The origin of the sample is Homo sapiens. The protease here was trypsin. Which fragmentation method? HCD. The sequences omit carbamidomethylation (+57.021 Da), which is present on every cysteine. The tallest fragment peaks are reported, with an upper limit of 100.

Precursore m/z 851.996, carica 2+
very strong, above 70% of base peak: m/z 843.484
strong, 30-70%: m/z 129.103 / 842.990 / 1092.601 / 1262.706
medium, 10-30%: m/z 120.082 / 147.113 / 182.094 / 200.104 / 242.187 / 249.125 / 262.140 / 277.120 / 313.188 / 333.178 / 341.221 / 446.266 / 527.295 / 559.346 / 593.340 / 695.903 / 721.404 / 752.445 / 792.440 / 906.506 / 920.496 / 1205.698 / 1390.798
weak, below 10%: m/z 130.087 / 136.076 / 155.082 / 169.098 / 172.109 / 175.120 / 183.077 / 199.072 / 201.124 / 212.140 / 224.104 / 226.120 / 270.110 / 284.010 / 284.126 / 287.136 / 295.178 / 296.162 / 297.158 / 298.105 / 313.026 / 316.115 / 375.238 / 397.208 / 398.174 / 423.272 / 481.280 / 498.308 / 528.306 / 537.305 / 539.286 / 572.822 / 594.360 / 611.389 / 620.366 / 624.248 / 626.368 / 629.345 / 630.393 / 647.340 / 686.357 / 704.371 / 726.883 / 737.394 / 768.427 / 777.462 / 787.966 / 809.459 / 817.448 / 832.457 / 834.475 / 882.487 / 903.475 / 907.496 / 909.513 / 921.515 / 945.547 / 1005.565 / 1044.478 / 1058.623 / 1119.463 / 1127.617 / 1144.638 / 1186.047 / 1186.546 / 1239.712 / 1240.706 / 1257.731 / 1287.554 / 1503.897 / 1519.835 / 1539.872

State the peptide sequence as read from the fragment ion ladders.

Neutral mass 1701.977 Da (precursor m/z 851.996, 2+).

The y-ion series, read from the C-terminus, with a start of 19.018 (water plus a proton):
y1 147.113: +128.095 = K
y2 262.140: +115.027 = D
y3 333.178: +71.038 = A
y4 446.266: +113.088 = L/I
y5 559.346: +113.080 = L/I
y6 630.393: +71.047 = A
y7 777.462: +147.069 = F
y8 906.506: +129.044 = E
y9 1005.565: +99.059 = V
y10 1092.601: +87.036 = S
y11 1205.698: +113.097 = L/I
y12 1262.706: +57.008 = G
y13 1390.798: +128.092 = K
y14 1503.897: +113.099 = L/I
Interval from the last y ion to the full peptide (MH+): 199.09 = a gap, perhaps A + Q

Here is the b series, read from the N-terminus and starting from a proton (1.007):
b2 200.104: +199.097 = a gap, perhaps A + Q
b3 313.188: +113.084 = L/I
b5 498.308: +185.120 = a gap, perhaps G + K
b6 611.389: +113.081 = L/I
b ion 1144.638: +533.249 = a gap (residues unknown)
b ion 1257.731: +113.093 = L/I

The steps fix <gap 199.097>LKGLSVEFALLADK, where a mass stands for residues that they leave open. Each L may be isoleucine.

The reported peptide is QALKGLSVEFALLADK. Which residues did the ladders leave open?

199.097: QA, 199.096 by calculation
Total: 1701.967 Da calculated, 1701.977 Da from the precursor.

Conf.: 99%
Fragment assignments: 843.48 [parent-NH3++], 842.99 [parent-H2O++], 1262.71 [y12], 129.10 [y1-H2O], 1092.60 [y10], 313.19 [b3], 333.18 [y3], 200.10 [b2], 1390.80 [y13], 446.27 [y4], 120.08 [immonium F], 695.90 [y13++], 147.11 [y1], 262.14 [y2], 277.12 [internal-EF], 906.51 [y8], 249.13 [internal-EF-CO], 182.09 [b2-H2O], 559.35 [y5], 1205.70 [y11], 752.45 [y14++], 242.19 [internal-LK], 1005.57 [y9], 572.82 [b11++], 594.36 [b6-NH3], 777.46 [y7], 630.39 [y6], 130.09 [y1-NH3], 172.11 [a2], 295.18 [b3-H2O], 423.27 [b4-H2O], 611.39 [b6], 1503.90 [y14], 1257.73 [b12], 481.28 [b5-NH3], 183.08 [b2-NH3], 296.16 [b3-NH3], 1240.71 [b12-NH3], 1144.64 [b11], 201.12 [internal-LS], 909.51 [b9-NH3], 537.31 [b10++], 1127.62 [b11-NH3], 620.37 [b12-H2O++], 787.97 [y15++], 1239.71 [b12-H2O], 498.31 [b5], 528.31 [b10-H2O++]